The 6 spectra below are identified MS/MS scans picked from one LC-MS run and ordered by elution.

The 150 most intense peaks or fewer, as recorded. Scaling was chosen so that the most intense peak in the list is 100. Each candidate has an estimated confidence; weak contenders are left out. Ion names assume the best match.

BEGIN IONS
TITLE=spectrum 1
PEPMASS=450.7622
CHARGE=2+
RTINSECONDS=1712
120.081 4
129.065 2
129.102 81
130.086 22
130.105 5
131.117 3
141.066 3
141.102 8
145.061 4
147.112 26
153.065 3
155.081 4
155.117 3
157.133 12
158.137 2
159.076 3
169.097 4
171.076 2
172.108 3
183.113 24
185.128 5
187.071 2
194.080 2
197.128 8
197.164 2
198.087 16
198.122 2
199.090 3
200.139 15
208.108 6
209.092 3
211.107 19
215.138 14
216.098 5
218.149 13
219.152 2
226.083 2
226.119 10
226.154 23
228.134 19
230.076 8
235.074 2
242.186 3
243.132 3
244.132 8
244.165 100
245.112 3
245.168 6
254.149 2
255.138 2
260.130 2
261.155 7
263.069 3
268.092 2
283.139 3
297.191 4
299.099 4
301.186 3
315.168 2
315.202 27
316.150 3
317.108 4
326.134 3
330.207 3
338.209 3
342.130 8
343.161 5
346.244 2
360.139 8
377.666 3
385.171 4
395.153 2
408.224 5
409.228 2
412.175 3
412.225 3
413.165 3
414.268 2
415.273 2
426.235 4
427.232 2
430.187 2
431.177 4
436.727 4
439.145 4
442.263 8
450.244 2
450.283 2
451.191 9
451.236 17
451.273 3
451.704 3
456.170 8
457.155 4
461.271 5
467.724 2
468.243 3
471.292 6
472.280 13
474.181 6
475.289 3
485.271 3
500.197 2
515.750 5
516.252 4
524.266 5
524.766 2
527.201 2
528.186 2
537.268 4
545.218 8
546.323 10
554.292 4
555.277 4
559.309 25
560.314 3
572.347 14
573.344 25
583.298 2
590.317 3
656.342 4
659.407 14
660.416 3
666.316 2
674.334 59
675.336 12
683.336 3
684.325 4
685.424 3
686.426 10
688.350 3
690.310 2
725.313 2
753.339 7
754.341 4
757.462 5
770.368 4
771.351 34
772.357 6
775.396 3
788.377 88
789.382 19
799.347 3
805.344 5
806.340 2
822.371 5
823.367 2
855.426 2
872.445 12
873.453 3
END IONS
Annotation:
147.112 → y1 +K
218.149 → y2 +A
414.268 → y4 +PV
471.292 → y5 +G
685.424 → y7 +IT
145.061 → b2 +GS
216.098 → b3 +A
129.102 → y1-H2O
130.086 → y1-NH3
200.139 → y2-H2O
198.087 → b3-H2O
130.105 → y1-H2O isotope
199.090 → b3-H2O isotope
219.152 → y2 isotope
Peptide candidates:
1. GSAITGPVAK [85%]
2. other [15%]
Precursor mass error: +2.5 ppm
Backbone bonds with an ion: 6 of 9
Neutral mass: 899.510 Da
Residues whose order the peaks leave open: G1-S2, I4-T5, P7-V8

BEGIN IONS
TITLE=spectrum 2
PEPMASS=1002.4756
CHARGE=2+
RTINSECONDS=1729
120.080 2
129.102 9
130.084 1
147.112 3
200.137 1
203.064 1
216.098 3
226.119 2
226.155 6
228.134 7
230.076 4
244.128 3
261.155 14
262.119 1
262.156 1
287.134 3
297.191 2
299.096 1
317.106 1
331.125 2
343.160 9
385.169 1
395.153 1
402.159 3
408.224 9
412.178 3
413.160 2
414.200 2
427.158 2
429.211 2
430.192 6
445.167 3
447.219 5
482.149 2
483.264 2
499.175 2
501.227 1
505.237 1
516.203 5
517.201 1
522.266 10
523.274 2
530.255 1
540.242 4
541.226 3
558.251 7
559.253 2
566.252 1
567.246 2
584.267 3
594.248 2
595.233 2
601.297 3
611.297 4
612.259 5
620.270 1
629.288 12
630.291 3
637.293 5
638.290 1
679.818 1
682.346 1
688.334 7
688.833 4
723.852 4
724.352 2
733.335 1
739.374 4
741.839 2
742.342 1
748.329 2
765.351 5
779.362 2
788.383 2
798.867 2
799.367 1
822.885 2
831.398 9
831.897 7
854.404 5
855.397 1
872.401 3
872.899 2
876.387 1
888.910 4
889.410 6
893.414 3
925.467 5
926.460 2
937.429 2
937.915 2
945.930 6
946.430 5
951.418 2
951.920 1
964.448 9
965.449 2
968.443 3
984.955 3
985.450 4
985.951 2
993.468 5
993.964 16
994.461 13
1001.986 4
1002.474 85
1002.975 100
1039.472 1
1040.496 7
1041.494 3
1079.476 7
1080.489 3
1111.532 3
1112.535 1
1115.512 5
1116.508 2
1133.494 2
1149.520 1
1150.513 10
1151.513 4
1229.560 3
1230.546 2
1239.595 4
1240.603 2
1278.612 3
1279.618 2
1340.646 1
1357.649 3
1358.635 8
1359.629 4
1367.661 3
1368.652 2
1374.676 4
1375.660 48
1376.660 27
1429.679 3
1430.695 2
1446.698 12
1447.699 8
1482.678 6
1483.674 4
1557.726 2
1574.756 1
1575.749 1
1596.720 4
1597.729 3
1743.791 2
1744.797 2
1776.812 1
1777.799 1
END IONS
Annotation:
147.112 → y1 +K
261.155 → y2 +N
408.224 → y3 +F
522.266 → y4 +N
637.293 → y5 +N[Deamidated]
765.351 → y6 +Q
893.414 → y7 +Q
964.448 → y8 +A
1079.476 → y9 +D
540.242 → y9 2+
1150.513 → y10 +A
1278.612 → y11 +K
1375.660 → y12 +P
688.334 → y12 2+
1446.698 → y13 +A
723.852 → y13 2+
1574.756 → y14 +Q
831.398 → y15 2+ +S
1776.812 → y16 +D
888.910 → y16 2+
945.930 → y17 2+ +N
228.134 → b2 +LN
343.160 → b3 +D
430.192 → b4 +S
558.251 → b5 +Q
629.288 → b6 +A
925.467 → b9 +PKA
1040.496 → b10 +D
1111.532 → b11 +A
1239.595 → b12 +Q
1367.661 → b13 +Q
1482.678 → b14 +N[Deamidated]
741.839 → b14 2+
1596.720 → b15 +N
798.867 → b15 2+
1743.791 → b16 +F
872.401 → b16 2+
129.102 → y1-H2O
130.084 → y1-NH3
244.128 → y2-NH3
505.237 → y4-NH3
620.270 → y5-NH3
748.329 → y6-NH3
876.387 → y7-NH3
1133.494 → y10-NH3
567.246 → y10-NH3 2+
1357.649 → y12-H2O
1358.635 → y12-NH3
679.818 → y12-NH3 2+
1429.679 → y13-NH3
1557.726 → y14-NH3
779.362 → y14-NH3 2+
822.885 → y15-NH3 2+
412.178 → b4-H2O
541.226 → b5-NH3
612.259 → b6-NH3
611.297 → b12-H2O 2+
733.335 → b14-NH3 2+
200.137 → a2
530.255 → a5
601.297 → a6
993.468 → precursor-H2O 2+
993.964 → precursor-NH3 2+
1002.474 → precursor 2+
203.064 → DS internal
216.098 → SQ internal
226.155 → PK internal
230.076 → ND internal
262.119 → NF internal
287.134 → SQA internal
297.191 → APK internal
299.096 → NDS-H2O internal
317.106 → NDS internal
331.125 → DSQ internal
402.159 → DSQA internal
445.167 → NDSQ internal
120.080 → imm F
262.156 → y2 isotope
523.274 → y4 isotope
559.253 → b5 isotope
630.291 → b6 isotope
638.290 → y5 isotope
688.833 → y12 2+ isotope
724.352 → y13 2+ isotope
742.342 → b14 2+ isotope
799.367 → b15 2+ isotope
831.897 → y15 2+ isotope
872.899 → b16 2+ isotope
889.410 → y16 2+ isotope
946.430 → y17 2+ isotope
965.449 → y8 isotope
994.461 → precursor-NH3 2+ isotope
1002.975 → precursor 2+ isotope
1041.494 → b10 isotope
1080.489 → y9 isotope
1112.535 → b11 isotope
1151.513 → y10 isotope
1240.603 → b12 isotope
1279.618 → y11 isotope
1359.629 → y12-NH3 isotope
1376.660 → y12 isotope
1447.699 → y13 isotope
1483.674 → b14 isotope
1575.749 → y14 isotope
1597.729 → b15 isotope
1744.797 → b16 isotope
Peptide candidates:
1. LNDSQAPKADAQQN[Deamidated]NFNK [99%]
Precursor mass error: +1.1 ppm
Backbone bonds with an ion: 17 of 17
Neutral mass: 2002.937 Da
Residues whose order the peaks leave open: none

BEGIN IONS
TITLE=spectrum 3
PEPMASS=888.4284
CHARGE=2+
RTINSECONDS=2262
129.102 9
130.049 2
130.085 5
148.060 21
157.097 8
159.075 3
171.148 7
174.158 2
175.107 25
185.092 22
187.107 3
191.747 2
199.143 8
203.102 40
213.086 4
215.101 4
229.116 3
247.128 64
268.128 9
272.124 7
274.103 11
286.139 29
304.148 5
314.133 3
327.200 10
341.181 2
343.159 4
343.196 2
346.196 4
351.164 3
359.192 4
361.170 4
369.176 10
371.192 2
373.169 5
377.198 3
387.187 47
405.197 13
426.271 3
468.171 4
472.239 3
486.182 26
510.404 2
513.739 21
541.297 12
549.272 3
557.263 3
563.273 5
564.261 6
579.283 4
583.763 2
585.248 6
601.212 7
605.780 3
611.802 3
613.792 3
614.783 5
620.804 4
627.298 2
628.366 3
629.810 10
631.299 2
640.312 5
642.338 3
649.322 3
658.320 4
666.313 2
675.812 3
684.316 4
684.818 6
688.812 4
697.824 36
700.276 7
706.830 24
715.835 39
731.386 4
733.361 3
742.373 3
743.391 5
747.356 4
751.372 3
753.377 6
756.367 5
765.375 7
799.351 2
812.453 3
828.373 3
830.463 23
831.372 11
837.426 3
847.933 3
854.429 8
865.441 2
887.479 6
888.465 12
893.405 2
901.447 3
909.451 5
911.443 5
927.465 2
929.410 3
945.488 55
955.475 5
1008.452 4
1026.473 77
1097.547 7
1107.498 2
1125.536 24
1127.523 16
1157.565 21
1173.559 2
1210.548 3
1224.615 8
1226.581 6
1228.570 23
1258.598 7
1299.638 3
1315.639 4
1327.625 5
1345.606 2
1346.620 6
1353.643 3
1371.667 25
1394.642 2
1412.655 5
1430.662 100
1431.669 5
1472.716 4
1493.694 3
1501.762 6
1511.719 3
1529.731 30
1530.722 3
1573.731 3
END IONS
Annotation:
148.060 → y1 +E
247.128 → y2 +V
346.196 → y3 +V
831.372 → y8
1173.559 → y11 +KVD
1371.667 → y13 +PT
1472.716 → y14 +T
203.102 → b2 +TT
304.148 → b3 +T
405.197 → b4 +T
731.386 → b7 +PTK
830.463 → b8 +V
945.488 → b9 +D
1157.565 → b11 +PD
579.283 → b11 2+
629.810 → b12 2+ +T
1315.639 → b13 +G
658.320 → b13 2+
1430.662 → b14 +D
715.835 → b14 2+
1529.731 → b15 +V
765.375 → b15 2+
130.049 → y1-H2O
229.116 → y2-H2O
1353.643 → y13-H2O
185.092 → b2-H2O
286.139 → b3-H2O
387.187 → b4-H2O
812.453 → b8-H2O
620.804 → b12-H2O 2+
649.322 → b13-H2O 2+
1412.655 → b14-H2O
706.830 → b14-H2O 2+
1511.719 → b15-H2O
756.367 → b15-H2O 2+
175.107 → a2
159.075 → TG internal
171.148 → VV-CO internal
187.107 → VD-CO internal
199.143 → VV internal
213.086 → DP internal
215.101 → VD internal
272.124 → GDV internal
274.103 → DTG internal
314.133 → PDT internal
327.200 → PTK internal
343.196 → KVD internal
371.192 → GDVV internal
373.169 → TGDV internal
426.271 → PTKV internal
486.182 → PDTGD internal
541.297 → PTKVD internal
585.248 → PDTGDV internal
1431.669 → b14 isotope
1530.722 → b15 isotope
Peptide candidates:
1. TTTTPTKVDPDTGDVVE [99%]
Precursor mass error: -2.8 ppm
Backbone bonds with an ion: 13 of 16
Neutral mass: 1774.842 Da
Residues whose order the peaks leave open: P5-T6, P10-D11

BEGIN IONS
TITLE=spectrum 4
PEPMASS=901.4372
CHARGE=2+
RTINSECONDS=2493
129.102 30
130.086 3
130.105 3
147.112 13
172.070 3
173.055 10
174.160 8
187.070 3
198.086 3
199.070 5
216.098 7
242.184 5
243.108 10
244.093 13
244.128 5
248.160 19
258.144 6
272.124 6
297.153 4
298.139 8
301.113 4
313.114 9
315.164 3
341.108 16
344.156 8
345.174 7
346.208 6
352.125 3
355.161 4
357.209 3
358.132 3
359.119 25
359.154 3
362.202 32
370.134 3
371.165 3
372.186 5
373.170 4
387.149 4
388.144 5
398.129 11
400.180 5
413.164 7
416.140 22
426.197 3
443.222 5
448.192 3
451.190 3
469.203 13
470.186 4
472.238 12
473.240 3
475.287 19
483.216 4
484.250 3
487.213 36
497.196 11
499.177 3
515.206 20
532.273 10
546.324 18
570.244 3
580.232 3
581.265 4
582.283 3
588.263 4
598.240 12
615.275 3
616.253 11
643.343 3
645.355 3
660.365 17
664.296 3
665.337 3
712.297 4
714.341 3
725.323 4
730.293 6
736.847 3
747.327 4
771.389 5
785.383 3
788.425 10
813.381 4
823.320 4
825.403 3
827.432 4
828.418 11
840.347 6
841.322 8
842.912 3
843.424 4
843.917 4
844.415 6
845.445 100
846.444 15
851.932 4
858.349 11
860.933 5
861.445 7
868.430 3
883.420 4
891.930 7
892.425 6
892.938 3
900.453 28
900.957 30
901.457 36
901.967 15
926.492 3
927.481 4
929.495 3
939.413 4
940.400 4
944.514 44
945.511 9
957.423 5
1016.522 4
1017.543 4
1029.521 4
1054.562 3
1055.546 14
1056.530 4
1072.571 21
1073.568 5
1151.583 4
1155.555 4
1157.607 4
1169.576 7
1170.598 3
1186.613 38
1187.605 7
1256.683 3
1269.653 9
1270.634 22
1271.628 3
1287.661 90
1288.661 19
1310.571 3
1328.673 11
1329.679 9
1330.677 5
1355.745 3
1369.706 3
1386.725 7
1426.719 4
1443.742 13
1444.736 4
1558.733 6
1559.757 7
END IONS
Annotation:
147.112 → y1 +K
248.160 → y2 +T
362.202 → y3 +N
475.287 → y4 +L
546.324 → y5 +A
660.365 → y6 +N
788.425 → y7 +Q
845.445 → y8 +G
944.514 → y9 +V
1072.571 → y10 +Q
1186.613 → y11 +N
1287.661 → y12 +T
1386.725 → y13 +V
1443.742 → y14 +G
173.055 → b2 +N[Deamidated]G
244.093 → b3 +A
359.119 → b4 +D
416.140 → b5 +G
515.206 → b6 +V
616.253 → b7 +T
730.293 → b8 +N
858.349 → b9 +Q
957.423 → b10 +V
129.102 → y1-H2O
130.086 → y1-NH3
345.174 → y3-NH3
643.343 → y6-NH3
771.389 → y7-NH3
827.432 → y8-H2O
828.418 → y8-NH3
926.492 → y9-H2O
927.481 → y9-NH3
1054.562 → y10-H2O
1055.546 → y10-NH3
1169.576 → y11-NH3
1269.653 → y12-H2O
1270.634 → y12-NH3
1369.706 → y13-NH3
1426.719 → y14-NH3
341.108 → b4-H2O
398.129 → b5-H2O
497.196 → b6-H2O
598.240 → b7-H2O
840.347 → b9-H2O
841.322 → b9-NH3
939.413 → b10-H2O
940.400 → b10-NH3
1310.571 → b14-NH3
216.098 → a3
388.144 → a5
487.213 → a6
588.263 → a7
187.070 → AD internal
243.108 → NQ internal
258.144 → GVT internal
272.124 → DGV internal
297.153 → VTN-H2O internal
301.113 → GADG internal
315.164 → VTN internal
344.156 → TNQ internal
371.165 → GQNA internal
372.186 → GVTN internal
373.170 → DGVT internal
443.222 → VTNQ internal
130.105 → y1-H2O isotope
846.444 → y8 isotope
945.511 → y9 isotope
1073.568 → y10 isotope
1271.628 → y12-NH3 isotope
1288.661 → y12 isotope
1444.736 → y14 isotope
Peptide candidates:
1. N[Deamidated]GADGVTNQVGQNALNTK [99%]
Precursor mass error: -0.2 ppm
Backbone bonds with an ion: 16 of 17
Neutral mass: 1800.860 Da
Residues whose order the peaks leave open: N1-G2

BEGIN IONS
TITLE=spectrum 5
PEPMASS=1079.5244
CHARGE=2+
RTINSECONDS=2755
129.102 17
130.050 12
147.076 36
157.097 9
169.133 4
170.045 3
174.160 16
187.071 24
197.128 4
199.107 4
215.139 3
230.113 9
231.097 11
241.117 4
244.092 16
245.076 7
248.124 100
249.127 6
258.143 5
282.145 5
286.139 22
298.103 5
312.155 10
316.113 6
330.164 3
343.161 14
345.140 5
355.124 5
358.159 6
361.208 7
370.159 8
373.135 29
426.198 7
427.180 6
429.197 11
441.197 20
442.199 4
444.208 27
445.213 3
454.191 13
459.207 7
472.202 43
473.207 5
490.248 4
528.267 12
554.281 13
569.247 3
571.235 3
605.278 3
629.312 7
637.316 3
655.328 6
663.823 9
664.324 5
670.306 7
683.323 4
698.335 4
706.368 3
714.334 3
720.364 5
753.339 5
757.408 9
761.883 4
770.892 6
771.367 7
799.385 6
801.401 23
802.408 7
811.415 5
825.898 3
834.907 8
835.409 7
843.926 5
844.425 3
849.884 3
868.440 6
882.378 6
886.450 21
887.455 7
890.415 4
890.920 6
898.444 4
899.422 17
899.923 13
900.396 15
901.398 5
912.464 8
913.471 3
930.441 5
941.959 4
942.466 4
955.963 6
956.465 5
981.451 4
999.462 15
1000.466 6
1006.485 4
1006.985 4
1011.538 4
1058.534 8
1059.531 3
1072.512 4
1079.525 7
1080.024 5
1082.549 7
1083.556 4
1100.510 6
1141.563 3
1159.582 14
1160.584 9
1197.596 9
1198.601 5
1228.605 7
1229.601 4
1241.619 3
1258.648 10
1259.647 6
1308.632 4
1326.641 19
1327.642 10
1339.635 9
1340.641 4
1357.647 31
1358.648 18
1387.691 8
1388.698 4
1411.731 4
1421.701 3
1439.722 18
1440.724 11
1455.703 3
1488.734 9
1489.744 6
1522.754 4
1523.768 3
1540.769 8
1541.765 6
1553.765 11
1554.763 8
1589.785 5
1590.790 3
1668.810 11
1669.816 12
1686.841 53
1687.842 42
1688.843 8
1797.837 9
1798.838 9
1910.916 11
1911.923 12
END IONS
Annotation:
147.076 → y1 +Q
248.124 → y2 +T
361.208 → y3 +I
490.248 → y4 +E
605.278 → y5 +D
801.401 → y7 +PV
930.441 → y8 +E
1058.534 → y9 +K
1159.582 → y10 +T
1258.648 → y11 +V
1387.691 → y12 +E
1488.734 → y13 +T
1589.785 → y14 +T
1686.841 → y15 +P
843.926 → y15 2+
157.097 → b2 +VG
286.139 → b3 +E
343.161 → b4 +G
472.202 → b5 +E
670.306 → b7 +PT
900.396 → b9 +TE
999.462 → b10 +V
1100.510 → b11 +T
1228.605 → b12 +K
1357.647 → b13 +E
1553.765 → b15 +PV
834.907 → b16 2+ +D
1797.837 → b17 +E
899.422 → b17 2+
1910.916 → b18 +I
955.963 → b18 2+
1006.485 → b19 2+ +T
130.050 → y1-NH3
230.113 → y2-H2O
231.097 → y2-NH3
1141.563 → y10-H2O
1241.619 → y11-NH3
454.191 → b5-H2O
753.339 → b8-H2O
882.378 → b9-H2O
981.451 → b10-H2O
1339.635 → b13-H2O
825.898 → b16-H2O 2+
890.415 → b17-H2O 2+
129.102 → a2
258.143 → a3
444.208 → a5
1072.512 → a11
1079.525 → precursor 2+
169.133 → PV-CO internal
187.071 → GE internal
197.128 → PV internal
199.107 → PT internal
215.139 → IT internal
244.092 → GEG internal
245.076 → DE internal
298.103 → EGE-H2O internal
312.155 → PVD internal
316.113 → EGE internal
330.164 → TEV internal
358.159 → DEI internal
373.135 → GEGE internal
429.197 → EPTT internal
441.197 → EPVD internal
459.207 → DEIT internal
528.267 → PTTEV internal
554.281 → PVDEI internal
629.312 → PTTEVT internal
655.328 → PVDEIT internal
249.127 → y2 isotope
442.199 → EPVD internal isotope
445.213 → a5 isotope
473.207 → b5 isotope
802.408 → y7 isotope
835.409 → b16 2+ isotope
844.425 → y15 2+ isotope
890.920 → b17-H2O 2+ isotope
899.923 → b17 2+ isotope
901.398 → b9 isotope
956.465 → b18 2+ isotope
1000.466 → b10 isotope
1006.985 → b19 2+ isotope
1059.531 → y9 isotope
1080.024 → precursor 2+ isotope
1160.584 → y10 isotope
1229.601 → b12 isotope
1259.647 → y11 isotope
1340.641 → b13-H2O isotope
1358.648 → b13 isotope
1388.698 → y12 isotope
1489.744 → y13 isotope
1554.763 → b15 isotope
1590.790 → y14 isotope
1687.842 → y15 isotope
1688.843 → y15 2nd isotope
1798.838 → b17 isotope
1911.923 → b18 isotope
Peptide candidates:
1. VGEGEPTTEVTKEPVDEITQ [99%]
Precursor mass error: +0.8 ppm
Backbone bonds with an ion: 17 of 19
Neutral mass: 2157.034 Da
Residues whose order the peaks leave open: V1-G2, P14-V15

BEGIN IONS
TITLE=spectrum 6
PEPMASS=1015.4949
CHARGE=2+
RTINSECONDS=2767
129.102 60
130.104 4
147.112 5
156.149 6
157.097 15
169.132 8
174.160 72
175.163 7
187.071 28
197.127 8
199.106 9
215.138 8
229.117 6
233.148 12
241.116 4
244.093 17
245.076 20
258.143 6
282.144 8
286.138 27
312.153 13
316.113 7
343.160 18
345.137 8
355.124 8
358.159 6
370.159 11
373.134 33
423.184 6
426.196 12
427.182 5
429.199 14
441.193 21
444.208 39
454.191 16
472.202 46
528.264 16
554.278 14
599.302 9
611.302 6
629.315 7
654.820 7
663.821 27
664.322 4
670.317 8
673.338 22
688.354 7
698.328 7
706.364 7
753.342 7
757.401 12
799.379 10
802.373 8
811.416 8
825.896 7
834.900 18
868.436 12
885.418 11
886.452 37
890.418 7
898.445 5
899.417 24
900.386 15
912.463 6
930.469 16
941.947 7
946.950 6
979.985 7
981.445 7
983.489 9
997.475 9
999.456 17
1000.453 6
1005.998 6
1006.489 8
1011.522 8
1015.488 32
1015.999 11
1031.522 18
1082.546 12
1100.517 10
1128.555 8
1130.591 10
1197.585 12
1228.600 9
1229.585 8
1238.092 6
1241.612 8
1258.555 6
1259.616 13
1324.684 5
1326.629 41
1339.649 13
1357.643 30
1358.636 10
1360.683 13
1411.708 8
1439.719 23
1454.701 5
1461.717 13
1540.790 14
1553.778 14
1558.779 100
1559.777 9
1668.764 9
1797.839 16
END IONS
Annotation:
233.148 → y2 +IT
673.338 → y6
802.373 → y7 +E
930.469 → y8 +K
1031.522 → y9 +T
1130.591 → y10 +V
1259.616 → y11 +E
1360.683 → y12 +T
1461.717 → y13 +T
1558.779 → y14 +P
157.097 → b2 +VG
286.138 → b3 +E
343.160 → b4 +G
472.202 → b5 +E
670.317 → b7 +PT
900.386 → b9 +TE
999.456 → b10 +V
1100.517 → b11 +T
1228.600 → b12 +K
1357.643 → b13 +E
1454.701 → b14 +P
1553.778 → b15 +V
1668.764 → b16 +D
834.900 → b16 2+
1797.839 → b17 +E
899.417 → b17 2+
215.138 → y2-H2O
912.463 → y8-H2O
1241.612 → y11-H2O
1540.790 → y14-H2O
454.191 → b5-H2O
753.342 → b8-H2O
981.445 → b10-H2O
1339.649 → b13-H2O
825.896 → b16-H2O 2+
890.418 → b17-H2O 2+
946.950 → b18-H2O 2+
129.102 → a2
258.143 → a3
444.208 → a5
1015.488 → precursor 2+
169.132 → PV-CO internal
187.071 → GE internal
197.127 → PV internal
199.106 → PT internal
229.117 → EV internal
244.093 → GEG internal
245.076 → DE internal
312.153 → PVD internal
316.113 → EGE internal
358.159 → DEI internal
373.134 → GEGE internal
429.199 → EPTT internal
441.193 → EPVD internal
528.264 → PTTEV internal
554.278 → PVDEI internal
629.315 → PTTEVT internal
130.104 → a2 isotope
1000.453 → b10 isotope
1358.636 → b13 isotope
1559.777 → y14 isotope
Peptide candidates:
1. VGEGEPTTEVTKEPVDEIT [99%]
Precursor mass error: +0.7 ppm
Backbone bonds with an ion: 16 of 18
Neutral mass: 2028.975 Da
Residues whose order the peaks leave open: V1-G2, I18-T19

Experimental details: Protease for the digest: trypsin. Fragmentation mode: HCD.